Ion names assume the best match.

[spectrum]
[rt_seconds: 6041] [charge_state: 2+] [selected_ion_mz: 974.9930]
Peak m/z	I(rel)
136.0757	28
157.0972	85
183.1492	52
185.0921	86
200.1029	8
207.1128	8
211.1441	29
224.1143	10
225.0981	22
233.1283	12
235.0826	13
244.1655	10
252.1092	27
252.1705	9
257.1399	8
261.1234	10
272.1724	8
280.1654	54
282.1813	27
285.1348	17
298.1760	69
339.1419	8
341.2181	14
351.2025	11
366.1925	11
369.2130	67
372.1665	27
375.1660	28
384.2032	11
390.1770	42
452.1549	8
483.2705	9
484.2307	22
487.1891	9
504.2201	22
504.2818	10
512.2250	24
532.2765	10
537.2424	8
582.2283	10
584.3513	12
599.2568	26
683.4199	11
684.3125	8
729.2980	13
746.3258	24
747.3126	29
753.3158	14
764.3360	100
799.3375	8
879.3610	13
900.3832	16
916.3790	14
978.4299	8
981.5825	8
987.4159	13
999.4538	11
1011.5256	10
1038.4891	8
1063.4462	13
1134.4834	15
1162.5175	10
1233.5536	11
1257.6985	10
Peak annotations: 272.17 [y2], 584.35 [y6], 683.42 [y7], 981.58 [y10], 1257.70 [y12]
Candidates:
1. ETGAGFEFENAIVGGVVPR (about even)

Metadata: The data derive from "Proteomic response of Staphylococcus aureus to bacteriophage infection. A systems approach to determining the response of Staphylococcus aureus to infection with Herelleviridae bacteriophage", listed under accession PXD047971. The analysed material came from Staphylococcus aureus. The sample: strain: SA191REV (sequence type 239); material: cells; medium: LB. Proteins were cut into peptides with trypsin. Data were collected on Q Exactive HF.